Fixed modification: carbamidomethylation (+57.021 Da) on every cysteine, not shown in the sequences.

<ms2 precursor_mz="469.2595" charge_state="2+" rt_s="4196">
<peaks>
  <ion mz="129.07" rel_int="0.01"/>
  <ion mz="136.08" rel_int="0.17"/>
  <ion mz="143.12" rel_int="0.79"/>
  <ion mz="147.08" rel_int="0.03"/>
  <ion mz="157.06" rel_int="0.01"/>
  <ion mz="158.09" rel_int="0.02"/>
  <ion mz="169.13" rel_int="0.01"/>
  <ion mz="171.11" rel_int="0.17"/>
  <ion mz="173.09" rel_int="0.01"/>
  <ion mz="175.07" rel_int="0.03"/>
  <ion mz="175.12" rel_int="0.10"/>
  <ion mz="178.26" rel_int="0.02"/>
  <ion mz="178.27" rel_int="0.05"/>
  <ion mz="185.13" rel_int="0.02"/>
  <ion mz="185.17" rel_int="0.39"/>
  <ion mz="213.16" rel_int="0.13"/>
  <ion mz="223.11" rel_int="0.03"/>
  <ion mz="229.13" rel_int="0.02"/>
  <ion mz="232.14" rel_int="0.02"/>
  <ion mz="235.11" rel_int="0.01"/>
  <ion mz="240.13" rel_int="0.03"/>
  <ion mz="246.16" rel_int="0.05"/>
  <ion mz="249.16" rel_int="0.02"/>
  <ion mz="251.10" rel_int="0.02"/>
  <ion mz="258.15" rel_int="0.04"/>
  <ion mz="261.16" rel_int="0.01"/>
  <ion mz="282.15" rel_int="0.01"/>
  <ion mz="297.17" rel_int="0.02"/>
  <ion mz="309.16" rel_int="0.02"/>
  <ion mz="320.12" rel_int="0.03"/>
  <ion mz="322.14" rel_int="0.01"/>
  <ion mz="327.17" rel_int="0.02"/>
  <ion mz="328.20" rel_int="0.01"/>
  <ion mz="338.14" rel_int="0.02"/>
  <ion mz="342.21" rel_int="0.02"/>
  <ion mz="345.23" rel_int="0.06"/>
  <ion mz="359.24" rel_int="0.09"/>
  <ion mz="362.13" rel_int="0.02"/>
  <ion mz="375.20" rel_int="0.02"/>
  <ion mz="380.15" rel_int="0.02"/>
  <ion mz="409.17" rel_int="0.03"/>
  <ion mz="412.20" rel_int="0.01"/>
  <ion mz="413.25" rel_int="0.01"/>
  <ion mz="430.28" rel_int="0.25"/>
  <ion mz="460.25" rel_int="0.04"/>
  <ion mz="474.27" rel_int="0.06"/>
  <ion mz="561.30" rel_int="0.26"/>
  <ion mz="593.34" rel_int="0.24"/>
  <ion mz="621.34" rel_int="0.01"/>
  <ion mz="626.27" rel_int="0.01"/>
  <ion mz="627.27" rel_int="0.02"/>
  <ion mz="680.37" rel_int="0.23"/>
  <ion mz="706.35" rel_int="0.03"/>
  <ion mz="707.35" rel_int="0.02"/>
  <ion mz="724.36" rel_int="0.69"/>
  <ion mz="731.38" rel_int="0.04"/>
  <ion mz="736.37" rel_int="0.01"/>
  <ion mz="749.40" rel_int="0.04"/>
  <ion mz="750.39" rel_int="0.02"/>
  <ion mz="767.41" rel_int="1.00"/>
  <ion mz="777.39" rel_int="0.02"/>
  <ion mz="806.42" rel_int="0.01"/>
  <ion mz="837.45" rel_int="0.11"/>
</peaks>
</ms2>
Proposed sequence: GISSYALAR, 0.99
Mods: none | Monoisotopic mass: 936.5029 Da | Share of listed intensity explained: 63% | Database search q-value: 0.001 | Taxon: Rhizobium etli
Peak annotations: y7 at 767.41; a2 at 143.12; y4 at 430.28; y5 at 593.34; y6 at 680.37; imm(Y) at 136.08; b2 at 171.11; y1 at 175.12; y3 at 359.24; y2 at 246.16; y7-H2O at 749.40; precursor-H2O++ at 460.25; b3 at 258.15; int(SS-CO) at 147.08; int(SSY-H2O) at 320.12; int(SSYA) at 409.17; int(SS) at 175.07; int(SY-CO) at 223.11; b3-H2O at 240.13; int(SSY) at 338.14; y2-NH3 at 229.13; y3-NH3 at 342.21; y5++ at 297.17; int(AL) at 185.13; int(SY) at 251.10; b4-H2O at 327.17; y7-H2O++ at 375.20; y1-NH3 at 158.09; int(YA) at 235.11; int(SS-H2O) at 157.06; int(SYA) at 322.14; y4-NH3 at 413.25
Looks chimeric with: VLYSEIGR, 2+, precursor 468.76. Ions: b2 at 213.16; y2 at 232.14; y3 at 345.23; y4 at 474.27; y5 at 561.30; y6 at 724.36; y7 at 837.45

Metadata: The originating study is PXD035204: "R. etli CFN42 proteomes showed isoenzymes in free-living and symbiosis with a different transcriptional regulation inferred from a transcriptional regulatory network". The biological source of the sample is Rhizobium etli CFN 42. Cells lysed in urea/CHAPS, reduced, alkylated with IAA, ethanol-precipitated, lysines chemically acetylated, trypsin-digested, SDC removed; nano-LC-MS/MS on Orbitrap, MaxQuant label-free identification. The digest was prepared with trypsin. Mass spectrometer LTQ, fragmentation HCD.